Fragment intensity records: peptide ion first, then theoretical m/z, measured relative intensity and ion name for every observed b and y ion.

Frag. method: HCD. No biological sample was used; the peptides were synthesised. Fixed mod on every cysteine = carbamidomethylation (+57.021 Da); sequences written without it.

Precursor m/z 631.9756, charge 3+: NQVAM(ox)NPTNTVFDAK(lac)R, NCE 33
175.119	18	y1
243.109	42	b2
342.177	19	b3
354.687	3	y5++
375.235	4	y2
413.214	6	b4
446.272	36	y3
560.250	7	b5
561.299	25	y4
610.817	1	y10++
674.293	15	b6
708.367	100	y5
771.345	1	b7
807.436	24	y6
872.393	2	b8
908.484	18	y7
986.436	1	b9
1022.527	30	y8
1087.484	2	b10
1123.574	3	y9
1220.627	3	y10
1334.670	1	y11

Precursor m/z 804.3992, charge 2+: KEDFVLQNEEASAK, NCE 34
147.113	28	y1
218.150	19	y2
258.145	37	b2
305.182	21	y3
373.172	100	b3
376.219	22	y4
520.240	21	b4
634.304	13	y6
876.406	13	y8
989.490	24	y9

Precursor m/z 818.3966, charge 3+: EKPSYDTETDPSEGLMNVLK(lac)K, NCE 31
147.113	64	y1
258.145	15	b2
347.229	100	y2
355.198	10	b3
402.736	9	y6++
411.187	4	b7++
442.230	11	b4
460.313	61	y3
552.310	3	y9++
559.381	26	y4
583.746	1	b10++
605.293	5	b5
632.272	3	b11++
644.352	66	y11++
673.424	58	y5
675.788	4	b12++
701.866	1	y12++
720.320	14	b6
740.310	7	b13++
768.820	7	b14++
804.465	93	y6
821.368	8	b7
825.362	2	b15++
890.883	2	b16++
917.549	21	y7
950.410	6	b8
974.570	81	y8
997.438	5	b18++
1051.458	7	b9
1098.522	2	y19++
1103.613	20	y9
1166.485	66	b10
1190.645	23	y10
1287.698	26	y11
1350.570	4	b12
1402.725	1	y12
1479.612	6	b13
1536.634	4	b14
1649.718	1	b15

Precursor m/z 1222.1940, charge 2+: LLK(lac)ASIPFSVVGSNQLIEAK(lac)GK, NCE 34
147.113	5	y1
204.134	15	y2
227.175	11	b2
404.250	23	y3
427.292	100	b3
475.287	29	y4
498.329	35	b4
585.361	23	b5
604.330	40	y5
698.445	6	b6
717.414	21	y6
830.498	18	y7
958.557	10	y8
1072.600	15	y9
1159.632	12	y10
1216.653	53	y11
1315.722	33	y12
1414.790	10	y13
1501.822	10	y14
1648.891	5	y15
1745.943	98	y16
1946.059	3	y18

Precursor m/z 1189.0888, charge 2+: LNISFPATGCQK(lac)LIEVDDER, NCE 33
175.119	39	y1
228.134	100	b2
304.162	81	y2
341.218	19	b3
419.188	27	y3
428.250	11	b4
534.215	21	y4
575.319	6	b5
633.284	27	y5
762.326	53	y6
875.411	43	y7
988.495	37	y8
1188.611	23	y9
1316.669	13	y10
1533.721	8	y12

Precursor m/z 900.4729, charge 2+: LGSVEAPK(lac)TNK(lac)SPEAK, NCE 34
147.113	11	y1
171.113	8	b2
218.150	28	y2
258.145	27	b3
357.213	8	b4
444.245	99	y4
486.256	5	b5
531.277	24	y5
622.330	32	y10++
657.849	8	y11++
845.436	14	y7
946.484	51	y8
1146.600	12	y9
1243.653	100	y10
1314.690	27	y11
1443.733	12	y12

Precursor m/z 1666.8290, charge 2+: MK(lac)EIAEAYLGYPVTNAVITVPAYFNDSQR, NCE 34
175.119	4	y1
303.178	4	y2
332.164	12	b2
390.210	16	y3
461.206	22	b3
574.291	5	b4
619.279	3	y5
766.348	4	y6
845.407	9	b7
929.411	5	y7
1008.471	5	b8
1097.501	100	y9
1196.569	7	y10
1297.617	16	y11
1410.701	11	y12
1509.770	5	y13
1992.019	11	y18

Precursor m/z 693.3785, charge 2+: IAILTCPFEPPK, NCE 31
147.113	26	y1
185.128	76	b2
244.166	49	y2
298.213	41	b3
341.218	100	y3
544.776	7	y9++
672.375	9	b6
714.382	30	y6
769.428	1	b7
874.413	24	y7
975.460	36	y8
1045.539	3	b9
1088.544	43	y9
1201.629	6	y10
1272.666	5	y11

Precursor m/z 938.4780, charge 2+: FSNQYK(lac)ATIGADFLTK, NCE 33
147.113	100	y1
235.108	18	b2
248.160	49	y2
349.151	20	b3
361.245	19	y3
477.209	41	b4
508.313	44	y4
623.340	34	y5
640.273	16	b5
694.377	16	y6
751.398	87	y7
864.483	33	y8
965.530	56	y9
1036.567	77	y10
1236.683	28	y11
1399.747	14	y12

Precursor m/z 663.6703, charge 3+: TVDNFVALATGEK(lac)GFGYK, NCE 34
147.113	28	y1
201.123	35	b2
310.176	16	y2
316.150	9	b3
367.198	49	y3
386.205	6	y6++
430.193	8	b4
450.727	2	y7++
479.237	5	y8++
514.266	25	y4
529.761	13	y9++
571.287	82	y5
577.262	35	b5
676.330	10	b6
747.367	19	b7
771.404	64	y6
860.451	7	b8
900.446	26	y7
957.468	100	y8
1058.515	79	y9
1129.552	47	y10
1242.636	13	y11
1313.674	12	y12
1412.742	2	y13

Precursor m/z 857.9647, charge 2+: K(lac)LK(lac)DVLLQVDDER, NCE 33
175.119	22	y1
304.162	57	y2
314.207	35	b2
419.188	23	y3
514.324	48	b3
534.215	19	y4
629.350	30	b4
633.284	25	y5
728.419	13	b5
761.342	45	y6
841.503	7	b6
874.427	69	y7
987.511	86	y8
1086.579	50	y9
1201.606	95	y10
1401.722	100	y11
1514.806	19	y12

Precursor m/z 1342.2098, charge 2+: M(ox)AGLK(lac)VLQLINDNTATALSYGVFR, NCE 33
175.119	34	y1
219.080	89	b2
276.101	72	b3
322.187	19	y2
389.185	75	b4
421.256	8	y3
478.277	45	y4
589.301	83	b5
641.341	25	y5
688.370	58	b6
728.373	77	y6
801.454	24	b7
841.457	48	y7
912.494	54	y8
929.512	18	b8
1013.541	37	y9
1042.597	13	b9
1084.579	32	y10
1185.626	18	y11
1299.669	75	y12
1414.696	34	y13
1528.739	100	y14
1641.823	65	y15
1754.907	35	y16
1882.966	20	y17
1996.050	21	y18

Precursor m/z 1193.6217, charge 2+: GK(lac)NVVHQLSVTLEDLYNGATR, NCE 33
175.119	19	y1
258.145	67	b2
276.167	6	y2
347.204	4	y3
372.188	100	b3
404.225	15	y4
471.256	83	b4
518.268	15	y5
570.325	20	b5
681.331	17	y6
707.383	50	b6
776.404	2	y14++
794.416	90	y7
835.442	57	b7
908.963	30	y16++
909.442	52	y8
948.526	32	b8
958.497	5	y17++
1035.558	13	b9
1038.485	27	y9
1065.053	3	y19++
1134.627	7	b10
1151.569	27	y10
1235.674	4	b11
1252.617	70	y11
1348.758	2	b12
1351.685	31	y12
1438.717	100	y13
1477.801	4	b13
1551.801	89	y14
1592.828	6	b14
1679.860	53	y15
1705.912	2	b15
1816.919	59	y16
1915.987	16	y17